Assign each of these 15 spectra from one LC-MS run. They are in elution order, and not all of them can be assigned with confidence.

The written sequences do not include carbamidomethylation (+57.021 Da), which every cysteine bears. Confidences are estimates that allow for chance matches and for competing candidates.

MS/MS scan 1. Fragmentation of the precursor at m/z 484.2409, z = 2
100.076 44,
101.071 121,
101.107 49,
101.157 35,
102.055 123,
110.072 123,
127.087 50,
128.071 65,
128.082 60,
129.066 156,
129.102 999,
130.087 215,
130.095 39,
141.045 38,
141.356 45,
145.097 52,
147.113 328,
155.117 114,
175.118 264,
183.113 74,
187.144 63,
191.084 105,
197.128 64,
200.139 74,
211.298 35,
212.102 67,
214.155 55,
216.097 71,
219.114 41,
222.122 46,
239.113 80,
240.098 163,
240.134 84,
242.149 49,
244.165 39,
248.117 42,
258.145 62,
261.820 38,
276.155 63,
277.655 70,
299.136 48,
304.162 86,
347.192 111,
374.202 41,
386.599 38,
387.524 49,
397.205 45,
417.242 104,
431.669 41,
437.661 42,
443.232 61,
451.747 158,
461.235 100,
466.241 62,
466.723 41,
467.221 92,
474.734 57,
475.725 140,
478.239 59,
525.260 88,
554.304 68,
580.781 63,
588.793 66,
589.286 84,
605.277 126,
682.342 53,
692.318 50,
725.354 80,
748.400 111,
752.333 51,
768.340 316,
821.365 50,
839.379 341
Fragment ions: y_1 (147.11), y_2 (276.16), y_7 (839.38), b_2 (258.15), b_7 (821.37), y_1-H2O (129.10), y_1-NH3 (130.09), b_2-H2O (240.13), a_1 (101.11), precursor-NH3²⁺ (475.73), Imm-E (102.06)
Sequence: KELSSM[+15.9949]EK
Confidence: 80%
Measured neutral mass: 966.467 Da

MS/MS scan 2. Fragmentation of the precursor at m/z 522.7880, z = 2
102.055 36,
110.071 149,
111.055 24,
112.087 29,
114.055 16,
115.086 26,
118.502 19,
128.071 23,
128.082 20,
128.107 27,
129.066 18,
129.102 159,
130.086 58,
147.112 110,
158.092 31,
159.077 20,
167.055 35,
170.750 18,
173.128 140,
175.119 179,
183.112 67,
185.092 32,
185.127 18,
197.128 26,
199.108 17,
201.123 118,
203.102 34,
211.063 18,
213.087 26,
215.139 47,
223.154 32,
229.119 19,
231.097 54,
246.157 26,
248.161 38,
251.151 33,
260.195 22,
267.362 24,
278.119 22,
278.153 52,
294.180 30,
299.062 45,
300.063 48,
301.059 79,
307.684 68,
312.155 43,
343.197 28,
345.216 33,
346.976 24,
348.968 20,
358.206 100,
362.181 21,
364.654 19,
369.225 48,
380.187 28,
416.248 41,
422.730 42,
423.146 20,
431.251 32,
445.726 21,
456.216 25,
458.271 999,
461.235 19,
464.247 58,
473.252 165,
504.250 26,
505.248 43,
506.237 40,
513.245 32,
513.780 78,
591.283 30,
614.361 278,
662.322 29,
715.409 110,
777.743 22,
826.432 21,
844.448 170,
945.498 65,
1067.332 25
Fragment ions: y_1 (175.12), y_5 (614.36), y_5²⁺ (307.68), y_6 (715.41), y_6²⁺ (358.21), y_7 (844.45), y_7²⁺ (422.73), y_8 (945.50), y_8²⁺ (473.25), b_2 (201.12), y_1-NH3 (158.09), y_7-H2O (826.43), y_8-H2O²⁺ (464.25), b_2-H2O (183.11), b_3-H2O (312.16), a_2 (173.13), precursor-H2O²⁺ (513.78), int. VKD (343.20), Imm-E (102.06), Imm-R-NH3 (112.09)
Sequence: VTETPVKDR
Confidence: 85%
Intensity explained: 37% | Bonds covered: 5 of 8 | Source protein: Uncharacterized protein (AXG93_3818s1270, A0A176VGT0) | Measured neutral mass: 1043.561 Da

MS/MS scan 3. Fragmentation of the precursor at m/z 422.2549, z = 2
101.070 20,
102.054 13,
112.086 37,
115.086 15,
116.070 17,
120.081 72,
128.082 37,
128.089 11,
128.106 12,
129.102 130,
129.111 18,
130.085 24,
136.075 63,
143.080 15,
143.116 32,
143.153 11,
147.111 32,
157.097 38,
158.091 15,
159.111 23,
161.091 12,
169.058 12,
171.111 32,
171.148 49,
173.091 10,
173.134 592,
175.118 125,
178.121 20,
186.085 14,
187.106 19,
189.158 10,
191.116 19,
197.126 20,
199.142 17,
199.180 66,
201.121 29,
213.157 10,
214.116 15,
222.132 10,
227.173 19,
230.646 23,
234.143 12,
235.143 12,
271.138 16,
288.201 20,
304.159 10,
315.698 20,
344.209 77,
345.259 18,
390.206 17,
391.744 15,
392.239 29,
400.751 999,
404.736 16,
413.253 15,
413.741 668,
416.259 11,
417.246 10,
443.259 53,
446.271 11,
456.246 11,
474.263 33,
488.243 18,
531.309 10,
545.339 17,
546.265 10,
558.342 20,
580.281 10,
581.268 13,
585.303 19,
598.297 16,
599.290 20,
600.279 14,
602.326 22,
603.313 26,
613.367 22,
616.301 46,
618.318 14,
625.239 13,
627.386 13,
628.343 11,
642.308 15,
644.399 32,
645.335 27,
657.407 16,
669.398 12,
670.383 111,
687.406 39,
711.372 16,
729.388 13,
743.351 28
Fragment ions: no assignments
Sequence: not identified
Measured neutral mass: 842.495 Da

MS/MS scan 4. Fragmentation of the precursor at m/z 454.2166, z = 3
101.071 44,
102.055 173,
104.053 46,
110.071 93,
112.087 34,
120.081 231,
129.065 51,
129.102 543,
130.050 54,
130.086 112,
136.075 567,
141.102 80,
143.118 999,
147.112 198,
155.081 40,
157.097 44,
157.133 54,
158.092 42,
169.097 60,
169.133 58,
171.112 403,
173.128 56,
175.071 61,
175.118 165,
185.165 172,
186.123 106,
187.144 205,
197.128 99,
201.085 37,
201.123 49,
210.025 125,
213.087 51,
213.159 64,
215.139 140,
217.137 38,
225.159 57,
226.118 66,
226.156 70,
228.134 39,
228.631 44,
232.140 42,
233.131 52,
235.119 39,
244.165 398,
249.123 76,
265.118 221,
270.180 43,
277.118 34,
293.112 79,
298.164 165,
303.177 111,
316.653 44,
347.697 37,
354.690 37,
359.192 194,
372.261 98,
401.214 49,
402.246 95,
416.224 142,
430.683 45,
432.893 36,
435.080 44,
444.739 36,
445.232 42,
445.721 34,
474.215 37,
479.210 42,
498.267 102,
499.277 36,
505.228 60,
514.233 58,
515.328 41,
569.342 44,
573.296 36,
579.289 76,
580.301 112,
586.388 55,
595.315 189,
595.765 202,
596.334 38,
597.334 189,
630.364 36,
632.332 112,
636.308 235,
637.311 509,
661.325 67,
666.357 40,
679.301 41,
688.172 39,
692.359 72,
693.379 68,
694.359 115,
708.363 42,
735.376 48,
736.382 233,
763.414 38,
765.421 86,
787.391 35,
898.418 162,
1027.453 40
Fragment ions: no assignments
Sequence: unknown
Measured neutral mass: 1359.628 Da

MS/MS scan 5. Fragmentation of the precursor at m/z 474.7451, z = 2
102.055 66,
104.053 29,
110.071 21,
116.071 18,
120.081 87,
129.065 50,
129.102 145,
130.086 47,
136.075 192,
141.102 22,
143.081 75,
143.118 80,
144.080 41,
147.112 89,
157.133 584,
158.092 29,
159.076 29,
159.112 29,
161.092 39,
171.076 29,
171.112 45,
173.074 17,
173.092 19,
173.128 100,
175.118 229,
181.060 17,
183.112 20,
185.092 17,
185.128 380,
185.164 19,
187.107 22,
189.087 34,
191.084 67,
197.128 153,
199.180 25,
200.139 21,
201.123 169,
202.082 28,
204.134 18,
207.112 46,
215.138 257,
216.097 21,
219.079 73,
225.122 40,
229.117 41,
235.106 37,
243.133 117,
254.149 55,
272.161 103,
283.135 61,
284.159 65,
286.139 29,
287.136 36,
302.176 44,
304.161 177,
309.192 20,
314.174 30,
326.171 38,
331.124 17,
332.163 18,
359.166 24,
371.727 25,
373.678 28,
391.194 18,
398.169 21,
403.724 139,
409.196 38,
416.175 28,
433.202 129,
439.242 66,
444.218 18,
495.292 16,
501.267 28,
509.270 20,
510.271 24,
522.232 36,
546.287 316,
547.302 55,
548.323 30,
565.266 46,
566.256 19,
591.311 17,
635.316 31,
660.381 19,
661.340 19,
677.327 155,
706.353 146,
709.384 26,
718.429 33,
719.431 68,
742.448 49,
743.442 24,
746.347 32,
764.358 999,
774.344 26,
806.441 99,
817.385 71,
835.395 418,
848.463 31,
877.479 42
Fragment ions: y_1 (175.12), y_2 (304.16), y_3 (433.20), y_4 (546.29), y_5 (677.33), y_6 (764.36), y_7 (835.40), b_2 (185.13), b_3 (272.16), y_1-NH3 (158.09), y_2-NH3 (287.14), y_3-NH3 (416.18), y_6-H2O (746.35), y_6-H2O²⁺ (373.68), y_7-H2O (817.39), y_7-H2O²⁺ (409.20), b_3-H2O (254.15), a_2 (157.13), int. AS (159.08), int. SM-CO (191.08), int. LE-CO (215.14), int. SM (219.08), int. LE-H2O (225.12), int. LE (243.13), int. SML (332.16), Imm-E (102.06), Imm-M (104.05)
Sequence: LASMLEER
Confidence: 99%
Intensity explained: 57% | Bonds covered: 7 of 7 | Measured neutral mass: 947.476 Da

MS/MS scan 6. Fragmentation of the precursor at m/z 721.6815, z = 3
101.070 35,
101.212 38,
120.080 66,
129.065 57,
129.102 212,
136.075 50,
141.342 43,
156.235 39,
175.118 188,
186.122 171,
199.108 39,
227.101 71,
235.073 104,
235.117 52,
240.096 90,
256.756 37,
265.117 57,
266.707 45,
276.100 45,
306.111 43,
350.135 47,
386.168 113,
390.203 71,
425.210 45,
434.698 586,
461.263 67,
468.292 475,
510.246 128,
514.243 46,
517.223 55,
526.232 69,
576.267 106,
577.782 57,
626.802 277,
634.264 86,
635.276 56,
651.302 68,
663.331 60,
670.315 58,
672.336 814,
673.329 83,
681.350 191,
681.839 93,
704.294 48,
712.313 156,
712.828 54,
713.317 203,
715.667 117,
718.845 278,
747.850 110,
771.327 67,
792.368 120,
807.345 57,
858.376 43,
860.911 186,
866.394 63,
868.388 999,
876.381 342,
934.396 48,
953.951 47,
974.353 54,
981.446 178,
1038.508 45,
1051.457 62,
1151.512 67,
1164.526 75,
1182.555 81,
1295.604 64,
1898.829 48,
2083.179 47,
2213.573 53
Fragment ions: y_1 (175.12), y_3 (390.20), y_5 (634.26), y_6 (771.33), y_6²⁺ (386.17), y_7 (868.39), y_7²⁺ (434.70), y_13²⁺ (747.85), y_15²⁺ (860.91), b_11 (1182.56), b_2-H2O (240.10), b_4-H2O (425.21), b_6-H2O (651.30), b_10-H2O (1051.46), b_10-H2O²⁺ (526.23), b_11-H2O (1164.53), precursor-H2O³⁺ (715.67), int. PESSL (514.24), Imm-Q (101.07)
Sequence: EQGKPEPESSLIPHEDSQR
Confidence: 90%
Intensity explained: 35% | Bonds covered: 8 of 18 | Measured neutral mass: 2162.023 Da

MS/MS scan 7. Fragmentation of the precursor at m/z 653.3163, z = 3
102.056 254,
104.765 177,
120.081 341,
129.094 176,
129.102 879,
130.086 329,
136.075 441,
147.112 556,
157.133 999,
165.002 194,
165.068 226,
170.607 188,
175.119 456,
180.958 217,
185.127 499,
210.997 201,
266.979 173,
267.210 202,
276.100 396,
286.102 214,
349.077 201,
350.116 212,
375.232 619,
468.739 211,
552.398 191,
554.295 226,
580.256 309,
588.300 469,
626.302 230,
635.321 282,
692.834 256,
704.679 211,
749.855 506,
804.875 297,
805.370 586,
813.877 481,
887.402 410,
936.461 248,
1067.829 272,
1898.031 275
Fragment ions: y_1 (147.11), y_5 (588.30), y_8 (936.46), y_8²⁺ (468.74), y_12²⁺ (692.83), y_13²⁺ (749.86), y_14²⁺ (813.88), y_15²⁺ (887.40), b_2 (185.13), y_1-H2O (129.10), y_1-NH3 (130.09), y_14-H2O²⁺ (804.88), y_14-NH3²⁺ (805.37), a_2 (157.13), int. M[+15.9949]Q (276.10), Imm-E (102.06), Imm-F (120.08), Imm-Y (136.08)
Sequence: ALM[+15.9949]QNAETFGYKPTNEK
Confidence: 90%
Intensity explained: 60% | Bonds covered: 7 of 16 | Source protein: Phosphoglycerate kinase (Mp_7g11540, A0AAF6BYG4) | Measured neutral mass: 1956.927 Da

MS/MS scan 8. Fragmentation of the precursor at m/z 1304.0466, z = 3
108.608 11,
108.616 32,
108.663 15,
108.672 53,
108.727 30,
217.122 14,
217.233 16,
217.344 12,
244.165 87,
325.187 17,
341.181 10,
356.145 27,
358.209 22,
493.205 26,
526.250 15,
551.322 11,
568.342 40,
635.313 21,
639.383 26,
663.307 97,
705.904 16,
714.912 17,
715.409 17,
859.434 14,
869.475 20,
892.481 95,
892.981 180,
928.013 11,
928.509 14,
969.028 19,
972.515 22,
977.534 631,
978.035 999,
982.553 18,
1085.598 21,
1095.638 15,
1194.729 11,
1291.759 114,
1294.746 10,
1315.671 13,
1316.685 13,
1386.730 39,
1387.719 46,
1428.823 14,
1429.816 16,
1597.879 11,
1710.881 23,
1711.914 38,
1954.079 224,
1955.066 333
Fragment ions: no assignments
Sequence: unassigned
Measured neutral mass: 3909.118 Da

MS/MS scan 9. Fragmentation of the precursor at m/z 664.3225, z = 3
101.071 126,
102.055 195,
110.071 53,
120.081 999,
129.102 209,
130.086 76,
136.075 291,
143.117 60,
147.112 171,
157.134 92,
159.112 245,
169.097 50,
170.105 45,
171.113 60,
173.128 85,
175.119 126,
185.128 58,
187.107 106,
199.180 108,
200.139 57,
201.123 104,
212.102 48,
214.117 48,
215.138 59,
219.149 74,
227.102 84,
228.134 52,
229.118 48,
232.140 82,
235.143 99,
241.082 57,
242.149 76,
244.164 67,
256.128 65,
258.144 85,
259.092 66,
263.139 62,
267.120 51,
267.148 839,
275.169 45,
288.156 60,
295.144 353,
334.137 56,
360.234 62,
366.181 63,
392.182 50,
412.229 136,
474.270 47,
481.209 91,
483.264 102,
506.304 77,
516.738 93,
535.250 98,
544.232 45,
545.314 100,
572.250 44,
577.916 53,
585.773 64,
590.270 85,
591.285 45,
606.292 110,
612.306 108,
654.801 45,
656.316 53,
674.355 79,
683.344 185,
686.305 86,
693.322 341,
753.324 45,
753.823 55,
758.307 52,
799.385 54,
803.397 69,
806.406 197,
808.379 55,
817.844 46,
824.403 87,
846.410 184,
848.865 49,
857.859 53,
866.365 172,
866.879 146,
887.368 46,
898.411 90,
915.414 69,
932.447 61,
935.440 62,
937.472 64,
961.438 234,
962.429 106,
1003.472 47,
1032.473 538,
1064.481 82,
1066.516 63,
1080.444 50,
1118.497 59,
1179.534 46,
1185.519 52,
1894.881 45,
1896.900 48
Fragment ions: y_1 (147.11), y_4 (535.25), y_5 (606.29), y_6 (693.32), y_7 (806.41), y_8 (935.44), y_9 (1064.48), b_7 (686.31), b_8 (799.39), b_11 (1185.52), y_1-H2O (129.10), y_1-NH3 (130.09), y_2-H2O (258.14), b_2-NH3 (169.10), Imm-Q (101.07), Imm-E (102.06)
Sequence: GKDANEALQEEISAMQEK
Confidence: 90%
Intensity explained: 18% | Bonds covered: 9 of 17 | Measured neutral mass: 1989.946 Da

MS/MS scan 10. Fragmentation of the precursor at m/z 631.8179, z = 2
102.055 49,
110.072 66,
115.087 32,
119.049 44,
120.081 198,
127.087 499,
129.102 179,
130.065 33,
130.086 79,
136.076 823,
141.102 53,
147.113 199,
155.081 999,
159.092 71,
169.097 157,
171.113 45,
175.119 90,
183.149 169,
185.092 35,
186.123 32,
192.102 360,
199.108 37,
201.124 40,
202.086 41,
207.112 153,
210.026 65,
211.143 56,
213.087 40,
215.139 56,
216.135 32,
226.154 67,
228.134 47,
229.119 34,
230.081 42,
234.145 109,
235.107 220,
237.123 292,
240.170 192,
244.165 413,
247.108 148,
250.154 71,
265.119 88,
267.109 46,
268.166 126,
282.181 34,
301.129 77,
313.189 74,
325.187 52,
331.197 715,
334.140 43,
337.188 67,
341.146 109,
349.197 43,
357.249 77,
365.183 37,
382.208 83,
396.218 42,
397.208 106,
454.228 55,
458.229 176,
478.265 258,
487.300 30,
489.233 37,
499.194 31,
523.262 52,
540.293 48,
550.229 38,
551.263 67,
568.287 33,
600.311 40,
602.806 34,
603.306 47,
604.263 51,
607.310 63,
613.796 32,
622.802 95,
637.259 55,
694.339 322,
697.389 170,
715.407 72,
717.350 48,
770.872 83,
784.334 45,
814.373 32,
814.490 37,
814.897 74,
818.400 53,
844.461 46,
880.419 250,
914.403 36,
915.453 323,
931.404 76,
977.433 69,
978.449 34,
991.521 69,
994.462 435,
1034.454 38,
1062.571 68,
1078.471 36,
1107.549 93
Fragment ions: y_1 (147.11), y_2 (234.15), y_3 (331.20), y_4 (478.27), y_5 (607.31), y_6 (694.34), y_7 (880.42), y_8 (994.46), y_9 (1107.55), y_10²⁺ (602.81), b_2 (155.08), b_3 (268.17), b_4 (382.21), b_5 (568.29), y_1-H2O (129.10), y_1-NH3 (130.09), y_2-H2O (216.14), y_3-H2O (313.19), y_8-NH3 (977.43), b_3-H2O (250.15), b_4-NH3 (365.18), b_5-NH3 (551.26), b_8-NH3 (914.40), a_2 (127.09), a_3 (240.17), a_5 (540.29), precursor-NH3²⁺ (622.80), int. PI-CO (183.15), int. PS (185.09), int. PI (211.14), int. IN (228.13), int. NW (301.13), int. PIN (325.19), int. WSEF (550.23), Imm-E (102.06), Imm-F (120.08), Imm-W (159.09), y_10²⁺ isotope (603.31)
Sequence: GPINWSEFPSK isolated at M+1
Confidence: 90%
Intensity explained: 51% | Bonds covered: 10 of 10 | Measured neutral mass: 1261.621 Da (M+1 peak)

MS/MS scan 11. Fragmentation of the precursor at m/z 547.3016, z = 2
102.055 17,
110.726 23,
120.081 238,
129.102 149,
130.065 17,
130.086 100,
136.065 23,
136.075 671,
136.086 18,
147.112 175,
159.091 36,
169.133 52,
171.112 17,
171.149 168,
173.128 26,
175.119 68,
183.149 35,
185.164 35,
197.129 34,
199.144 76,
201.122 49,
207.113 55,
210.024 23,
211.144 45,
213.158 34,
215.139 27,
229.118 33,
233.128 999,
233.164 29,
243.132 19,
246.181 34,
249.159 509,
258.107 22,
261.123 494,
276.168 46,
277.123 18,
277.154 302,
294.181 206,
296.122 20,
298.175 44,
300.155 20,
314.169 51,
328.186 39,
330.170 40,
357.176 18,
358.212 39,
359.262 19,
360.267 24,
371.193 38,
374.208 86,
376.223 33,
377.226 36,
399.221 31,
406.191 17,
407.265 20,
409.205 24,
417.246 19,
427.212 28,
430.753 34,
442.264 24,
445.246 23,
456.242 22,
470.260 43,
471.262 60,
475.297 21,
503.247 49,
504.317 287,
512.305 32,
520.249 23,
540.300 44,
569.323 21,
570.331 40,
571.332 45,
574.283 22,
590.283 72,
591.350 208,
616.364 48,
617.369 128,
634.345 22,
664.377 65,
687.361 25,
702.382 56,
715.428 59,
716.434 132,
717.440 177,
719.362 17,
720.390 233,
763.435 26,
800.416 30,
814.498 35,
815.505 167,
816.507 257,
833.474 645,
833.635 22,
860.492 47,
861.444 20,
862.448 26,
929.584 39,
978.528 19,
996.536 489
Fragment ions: no assignments
Sequence: unidentified
Measured neutral mass: 1092.589 Da
Seems to contain ions of: YLVVAADLVK/2 at m/z 545.83, with y_1 (147.11), y_2 (246.18), b_2 (277.15), y_3 (359.26), b_3 (376.22), y_6 (616.36), b_6 (617.37), y_8 (814.50)

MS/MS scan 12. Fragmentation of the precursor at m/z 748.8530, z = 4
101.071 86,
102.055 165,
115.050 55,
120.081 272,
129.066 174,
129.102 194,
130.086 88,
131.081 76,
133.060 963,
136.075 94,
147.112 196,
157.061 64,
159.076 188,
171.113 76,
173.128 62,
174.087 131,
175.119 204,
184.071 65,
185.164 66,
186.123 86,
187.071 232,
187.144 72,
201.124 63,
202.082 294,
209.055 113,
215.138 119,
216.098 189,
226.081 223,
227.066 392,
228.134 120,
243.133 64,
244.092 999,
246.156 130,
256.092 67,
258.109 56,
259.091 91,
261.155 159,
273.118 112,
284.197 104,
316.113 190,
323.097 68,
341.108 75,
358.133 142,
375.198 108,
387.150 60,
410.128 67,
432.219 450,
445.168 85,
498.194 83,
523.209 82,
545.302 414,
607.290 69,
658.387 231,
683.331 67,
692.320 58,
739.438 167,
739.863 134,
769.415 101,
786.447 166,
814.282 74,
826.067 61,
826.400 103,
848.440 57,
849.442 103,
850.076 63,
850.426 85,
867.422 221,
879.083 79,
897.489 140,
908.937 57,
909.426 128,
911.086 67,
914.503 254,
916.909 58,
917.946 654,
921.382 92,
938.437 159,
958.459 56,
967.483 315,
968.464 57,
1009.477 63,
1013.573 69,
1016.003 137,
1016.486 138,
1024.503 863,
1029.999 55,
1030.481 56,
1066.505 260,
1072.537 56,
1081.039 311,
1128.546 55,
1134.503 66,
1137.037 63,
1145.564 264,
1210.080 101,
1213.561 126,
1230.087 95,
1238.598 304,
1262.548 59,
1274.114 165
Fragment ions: no assignments
Sequence: unknown
Measured neutral mass: 2991.383 Da

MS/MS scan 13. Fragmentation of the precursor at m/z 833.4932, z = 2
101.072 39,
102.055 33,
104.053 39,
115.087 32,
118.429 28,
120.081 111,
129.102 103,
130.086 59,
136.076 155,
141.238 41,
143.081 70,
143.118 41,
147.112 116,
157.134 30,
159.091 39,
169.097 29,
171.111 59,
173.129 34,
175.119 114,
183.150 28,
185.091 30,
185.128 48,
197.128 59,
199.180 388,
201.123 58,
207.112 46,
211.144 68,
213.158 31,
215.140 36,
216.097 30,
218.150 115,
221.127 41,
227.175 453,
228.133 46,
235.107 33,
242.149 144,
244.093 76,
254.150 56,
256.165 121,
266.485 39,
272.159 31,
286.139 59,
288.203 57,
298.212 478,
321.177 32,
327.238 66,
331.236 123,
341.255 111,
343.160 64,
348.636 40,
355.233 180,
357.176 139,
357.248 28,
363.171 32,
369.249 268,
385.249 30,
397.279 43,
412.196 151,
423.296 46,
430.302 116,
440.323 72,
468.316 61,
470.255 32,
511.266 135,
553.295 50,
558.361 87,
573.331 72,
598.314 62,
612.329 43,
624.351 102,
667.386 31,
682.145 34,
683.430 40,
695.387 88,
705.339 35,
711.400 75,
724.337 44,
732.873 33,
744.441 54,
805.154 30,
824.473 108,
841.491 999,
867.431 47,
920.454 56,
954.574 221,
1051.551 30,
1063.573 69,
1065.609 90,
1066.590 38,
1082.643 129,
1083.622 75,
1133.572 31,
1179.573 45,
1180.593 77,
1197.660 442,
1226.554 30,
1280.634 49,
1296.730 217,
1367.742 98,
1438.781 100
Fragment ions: no assignments
Sequence: no reliable match
Measured neutral mass: 1664.972 Da

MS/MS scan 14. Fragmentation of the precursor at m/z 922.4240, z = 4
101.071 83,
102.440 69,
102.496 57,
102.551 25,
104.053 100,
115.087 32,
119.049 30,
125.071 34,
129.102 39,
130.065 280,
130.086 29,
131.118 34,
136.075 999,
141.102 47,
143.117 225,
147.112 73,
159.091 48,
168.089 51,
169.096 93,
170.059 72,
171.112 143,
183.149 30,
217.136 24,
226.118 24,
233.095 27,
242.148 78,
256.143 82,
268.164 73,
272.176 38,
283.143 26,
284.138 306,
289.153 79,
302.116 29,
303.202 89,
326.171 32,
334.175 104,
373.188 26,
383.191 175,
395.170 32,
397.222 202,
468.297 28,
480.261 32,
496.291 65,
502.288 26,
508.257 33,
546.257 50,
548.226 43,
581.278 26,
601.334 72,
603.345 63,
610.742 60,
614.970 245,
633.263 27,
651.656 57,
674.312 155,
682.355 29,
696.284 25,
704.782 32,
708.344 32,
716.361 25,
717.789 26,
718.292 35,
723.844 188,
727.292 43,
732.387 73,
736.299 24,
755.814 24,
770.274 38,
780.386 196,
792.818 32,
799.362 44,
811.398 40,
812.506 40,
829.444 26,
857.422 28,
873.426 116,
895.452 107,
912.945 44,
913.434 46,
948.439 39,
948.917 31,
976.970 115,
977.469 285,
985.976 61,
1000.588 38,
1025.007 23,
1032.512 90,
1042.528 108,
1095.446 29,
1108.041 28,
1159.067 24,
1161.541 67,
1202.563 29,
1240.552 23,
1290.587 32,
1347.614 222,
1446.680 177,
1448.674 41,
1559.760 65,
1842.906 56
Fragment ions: no assignments
Sequence: none found
Measured neutral mass: 3685.667 Da

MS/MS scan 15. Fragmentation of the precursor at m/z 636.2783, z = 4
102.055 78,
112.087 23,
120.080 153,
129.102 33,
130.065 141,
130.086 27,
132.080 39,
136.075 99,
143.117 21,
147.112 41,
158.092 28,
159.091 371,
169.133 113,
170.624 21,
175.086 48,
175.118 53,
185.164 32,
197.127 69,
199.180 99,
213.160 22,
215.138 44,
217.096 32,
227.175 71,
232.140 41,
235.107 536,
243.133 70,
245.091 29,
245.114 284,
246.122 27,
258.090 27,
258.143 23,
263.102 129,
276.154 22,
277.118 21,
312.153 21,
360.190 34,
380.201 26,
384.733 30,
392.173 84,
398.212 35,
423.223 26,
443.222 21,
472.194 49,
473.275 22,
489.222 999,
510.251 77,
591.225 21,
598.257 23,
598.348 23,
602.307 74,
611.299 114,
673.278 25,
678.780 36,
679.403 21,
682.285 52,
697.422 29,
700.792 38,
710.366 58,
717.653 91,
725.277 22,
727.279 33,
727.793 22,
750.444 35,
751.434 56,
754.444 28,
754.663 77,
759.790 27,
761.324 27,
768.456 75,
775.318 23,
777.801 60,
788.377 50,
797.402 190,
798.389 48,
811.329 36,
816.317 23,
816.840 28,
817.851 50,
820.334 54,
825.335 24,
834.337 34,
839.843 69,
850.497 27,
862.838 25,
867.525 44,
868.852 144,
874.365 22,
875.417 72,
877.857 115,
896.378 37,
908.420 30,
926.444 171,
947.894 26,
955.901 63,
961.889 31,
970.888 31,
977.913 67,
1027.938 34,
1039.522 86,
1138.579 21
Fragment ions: no assignments
Sequence: no peptide assigned
Measured neutral mass: 2541.084 Da
Seems to contain ions of: LIVNTGVAVLESVTSFEK/3 at m/z 636.02, with y_1 (147.11), b_2 (227.18), y_2 (276.15), y_3 (423.22), y_5 (611.30), b_7 (697.42), b_8 (768.46), y_7 (797.40), b_9 (867.53), y_8 (926.44)

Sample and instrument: Organism: Marchantia polymorpha. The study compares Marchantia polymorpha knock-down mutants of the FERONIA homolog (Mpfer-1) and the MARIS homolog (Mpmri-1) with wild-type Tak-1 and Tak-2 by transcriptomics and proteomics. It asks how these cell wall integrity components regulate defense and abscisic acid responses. Experimental condition: run type: fraction series; material: thallus with rhizoids; pooled conditions: Tak-1, Tak-2, Mpfer-1, Mpmri-1; extract: strong cation exchange fractionation; fraction: SCX fraction 7. The protein sample was treated with trypsin for digestion. Acquired on Q Exactive Plus with HCD.